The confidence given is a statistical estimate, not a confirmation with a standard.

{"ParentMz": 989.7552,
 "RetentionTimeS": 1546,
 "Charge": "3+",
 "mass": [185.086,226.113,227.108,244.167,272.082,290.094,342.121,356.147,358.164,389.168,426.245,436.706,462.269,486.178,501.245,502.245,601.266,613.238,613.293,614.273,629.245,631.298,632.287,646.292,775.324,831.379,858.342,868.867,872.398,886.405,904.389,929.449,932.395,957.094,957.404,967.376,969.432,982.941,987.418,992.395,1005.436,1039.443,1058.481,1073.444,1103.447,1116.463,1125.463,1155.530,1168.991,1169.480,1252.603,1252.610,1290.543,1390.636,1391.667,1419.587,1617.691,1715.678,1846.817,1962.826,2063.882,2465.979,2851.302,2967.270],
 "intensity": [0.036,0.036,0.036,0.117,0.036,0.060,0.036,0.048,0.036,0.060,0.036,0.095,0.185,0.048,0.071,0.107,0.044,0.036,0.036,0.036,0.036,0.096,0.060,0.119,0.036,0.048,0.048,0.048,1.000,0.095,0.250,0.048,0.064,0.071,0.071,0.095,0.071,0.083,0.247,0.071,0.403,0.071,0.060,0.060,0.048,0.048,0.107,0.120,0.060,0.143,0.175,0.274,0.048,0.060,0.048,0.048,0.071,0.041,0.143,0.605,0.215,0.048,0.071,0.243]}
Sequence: SSDVLESDATPEETSS[+79.9663]PPSVPEDESAPK
Confidence in the match: likely, 75%
Competing matches: SSDVLESDATPEET[+79.9663]SSPPSVPEDESAPK (long shot, 10%); SSDVLESDATPEETS[+79.9663]SPPSVPEDESAPK (long shot, 10%)
Fragment annotation under the best match: 872.398 is y8 | 1962.826 is y18 | 1005.436 is b10 | 904.389 is b9 | 987.418 is b10-H2O | 2063.882 is y19 | 1252.603 is y12 | 646.292 is y6 | 244.167 is y2 | 502.245 is b5 | 1125.463 is y21++ | 631.298 is b6 | 436.706 is y8++ | 957.094 is prec-H3PO4+++ | 1617.691 is b16-H3PO4 | 1058.481 is y10 | 290.094 is b3 | 389.168 is b4 | 1168.991 is y22++ | 1419.587 is y13 | 356.147 is int(PEE) | 868.867 is y16++ | 1116.463 is y21-H2O++ | 2465.979 is y23 | 1715.678 is b16 | 613.293 is b6-H2O | 629.245 is int(PEDESA)

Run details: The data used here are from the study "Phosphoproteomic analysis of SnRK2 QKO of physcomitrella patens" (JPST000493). The sample: organism: Physcomitrella patens. Digestion was done with trypsin. Tandem mass spectra were obtained on TripleTOF 5600.